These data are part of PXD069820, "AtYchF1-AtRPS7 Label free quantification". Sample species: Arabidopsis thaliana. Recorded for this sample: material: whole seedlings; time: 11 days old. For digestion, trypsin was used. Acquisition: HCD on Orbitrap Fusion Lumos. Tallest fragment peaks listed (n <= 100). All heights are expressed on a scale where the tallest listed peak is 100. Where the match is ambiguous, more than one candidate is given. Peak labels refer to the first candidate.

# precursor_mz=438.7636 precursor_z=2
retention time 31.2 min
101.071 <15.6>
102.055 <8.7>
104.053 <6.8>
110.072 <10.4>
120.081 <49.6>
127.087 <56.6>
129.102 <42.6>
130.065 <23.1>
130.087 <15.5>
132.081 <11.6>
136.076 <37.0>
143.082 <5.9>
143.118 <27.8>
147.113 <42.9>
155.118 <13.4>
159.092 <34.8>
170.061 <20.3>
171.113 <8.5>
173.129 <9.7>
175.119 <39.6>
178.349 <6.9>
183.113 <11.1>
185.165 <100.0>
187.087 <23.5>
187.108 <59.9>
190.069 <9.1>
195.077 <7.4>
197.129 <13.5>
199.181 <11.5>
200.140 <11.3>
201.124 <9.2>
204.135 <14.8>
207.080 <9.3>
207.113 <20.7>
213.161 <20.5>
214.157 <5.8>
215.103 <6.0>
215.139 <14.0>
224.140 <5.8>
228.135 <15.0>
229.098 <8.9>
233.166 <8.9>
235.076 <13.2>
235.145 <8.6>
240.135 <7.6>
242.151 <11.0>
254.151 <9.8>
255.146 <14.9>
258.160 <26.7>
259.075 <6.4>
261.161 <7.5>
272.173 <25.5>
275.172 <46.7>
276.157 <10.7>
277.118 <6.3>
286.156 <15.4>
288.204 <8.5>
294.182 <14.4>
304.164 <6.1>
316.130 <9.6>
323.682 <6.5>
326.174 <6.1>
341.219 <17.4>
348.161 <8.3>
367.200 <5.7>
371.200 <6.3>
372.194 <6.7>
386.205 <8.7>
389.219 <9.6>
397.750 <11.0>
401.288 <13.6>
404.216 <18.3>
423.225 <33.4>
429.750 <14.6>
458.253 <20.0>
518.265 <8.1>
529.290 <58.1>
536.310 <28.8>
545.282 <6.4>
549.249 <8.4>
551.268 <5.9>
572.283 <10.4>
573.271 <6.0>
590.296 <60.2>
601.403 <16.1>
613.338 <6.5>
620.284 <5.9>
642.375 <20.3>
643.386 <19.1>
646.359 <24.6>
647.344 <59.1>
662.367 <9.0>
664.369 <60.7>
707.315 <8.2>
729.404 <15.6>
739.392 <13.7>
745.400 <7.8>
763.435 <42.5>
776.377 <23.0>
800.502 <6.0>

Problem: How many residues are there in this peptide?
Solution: Residues: 7.

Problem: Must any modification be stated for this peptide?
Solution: No modification to report.

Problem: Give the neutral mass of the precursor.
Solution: A neutral mass of 875.513 Da follows from (m/z − 1.00728) × 2.

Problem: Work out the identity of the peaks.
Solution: 101.071 is immonium Q, 102.055 is immonium E, 120.081 is immonium F, 129.102 is y(1)-H2O+, 130.087 is y(1)-NH3+, 147.113 is y(1)+, 185.165 is a(2)+, 213.161 is b(2)+, 276.157 is y(2)+, 323.682 is y(5)-H2O++, 341.219 is b(3)+, 389.219 is int. QLF, 423.225 is y(3)+, 518.265 is int. QLFE, 536.310 is y(4)+, 646.359 is y(5)-H2O+, 647.344 is y(5)-NH3+, 664.369 is y(5)+, 763.435 is y(6)+

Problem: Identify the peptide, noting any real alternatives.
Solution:
  IVQLFEK: almost certain
Another precursor seems to contribute: M[+15.9949]SIAWPR (2+, m/z 438.72): 175.119 is y(1)+, 235.076 is b(2)+, 272.173 is y(2)+, 348.161 is b(3)+, 458.253 is y(3)+, 529.290 is y(4)+, 642.375 is y(5)+, 729.404 is y(6)+